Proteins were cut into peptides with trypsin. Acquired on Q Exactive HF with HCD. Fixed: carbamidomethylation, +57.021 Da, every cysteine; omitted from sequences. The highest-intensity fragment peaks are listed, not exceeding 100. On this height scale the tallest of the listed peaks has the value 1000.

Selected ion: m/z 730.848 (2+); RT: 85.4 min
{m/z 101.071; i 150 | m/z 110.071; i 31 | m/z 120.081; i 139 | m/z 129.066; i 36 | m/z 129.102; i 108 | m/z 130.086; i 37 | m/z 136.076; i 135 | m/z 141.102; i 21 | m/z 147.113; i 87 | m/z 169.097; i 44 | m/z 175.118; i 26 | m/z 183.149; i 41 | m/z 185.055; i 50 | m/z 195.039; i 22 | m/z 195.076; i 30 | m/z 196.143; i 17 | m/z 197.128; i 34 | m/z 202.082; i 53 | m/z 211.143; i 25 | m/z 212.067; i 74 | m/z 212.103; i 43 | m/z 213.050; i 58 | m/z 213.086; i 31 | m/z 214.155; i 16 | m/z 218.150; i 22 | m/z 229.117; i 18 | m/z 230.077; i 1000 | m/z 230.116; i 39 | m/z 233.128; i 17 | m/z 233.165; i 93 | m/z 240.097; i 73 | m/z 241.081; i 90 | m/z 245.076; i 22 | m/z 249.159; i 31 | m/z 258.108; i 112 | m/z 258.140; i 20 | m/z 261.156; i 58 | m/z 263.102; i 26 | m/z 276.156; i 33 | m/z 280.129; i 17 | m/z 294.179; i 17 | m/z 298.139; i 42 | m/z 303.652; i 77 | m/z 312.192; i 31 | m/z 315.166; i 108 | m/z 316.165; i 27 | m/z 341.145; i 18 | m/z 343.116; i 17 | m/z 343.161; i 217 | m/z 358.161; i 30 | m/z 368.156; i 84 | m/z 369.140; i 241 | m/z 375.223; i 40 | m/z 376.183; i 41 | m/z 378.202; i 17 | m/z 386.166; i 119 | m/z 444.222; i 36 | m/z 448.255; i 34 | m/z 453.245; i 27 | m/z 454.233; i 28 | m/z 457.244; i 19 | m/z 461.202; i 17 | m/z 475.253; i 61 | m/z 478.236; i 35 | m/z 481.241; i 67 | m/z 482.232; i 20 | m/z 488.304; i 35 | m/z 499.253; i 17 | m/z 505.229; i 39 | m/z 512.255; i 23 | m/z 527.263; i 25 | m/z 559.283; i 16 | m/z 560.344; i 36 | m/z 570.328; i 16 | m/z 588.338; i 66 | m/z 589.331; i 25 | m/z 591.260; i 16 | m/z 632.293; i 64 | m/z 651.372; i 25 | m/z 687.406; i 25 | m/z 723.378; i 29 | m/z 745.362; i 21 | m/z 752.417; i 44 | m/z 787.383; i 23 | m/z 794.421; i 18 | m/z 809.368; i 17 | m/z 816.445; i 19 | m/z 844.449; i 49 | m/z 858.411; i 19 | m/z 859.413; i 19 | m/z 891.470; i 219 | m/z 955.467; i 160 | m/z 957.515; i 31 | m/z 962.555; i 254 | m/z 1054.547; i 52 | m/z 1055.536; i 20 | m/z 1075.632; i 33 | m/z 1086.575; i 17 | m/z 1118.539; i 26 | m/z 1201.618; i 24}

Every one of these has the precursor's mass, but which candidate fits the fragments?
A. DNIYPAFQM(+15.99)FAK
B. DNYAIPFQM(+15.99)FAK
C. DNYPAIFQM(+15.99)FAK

The answer is A. b and y ions matched to peaks: 10 for A, 6 for B and 5 for C.

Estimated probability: 99%
Annotated peaks: 230.077 b2, 891.470 y8-CH4SO, 343.161 b3, 955.467 y8, 101.071 imm(Q), 120.081 imm(F), 136.076 imm(Y), 129.102 y1-H2O, 315.166 a3, 147.113 y1, 212.067 b2-H2O, 213.050 b2-NH3, 202.082 a2, 130.086 y1-NH3, 444.222 int. PAFQ, 478.236 y8 2+, 448.255 y4-CH4SO, 723.378 y6-CH4SO, 316.165 int. PAF, 1118.539 y9, 787.383 y6, 512.255 y4, 218.150 y2, 859.413 y7 13C, 858.411 y7, 794.421 y7-CH4SO, 591.260 int. PAFQM(+15.99)
Looks chimeric with: QEQIPLTYIVEK, 2+, precursor 730.90. Ions: 258.108 b2, 276.156 y2, 375.223 y3, 386.166 b3, 488.304 y4, 499.253 b4, 651.372 y5, 752.417 y6, 962.555 y8, 1075.632 y9, 1086.575 b9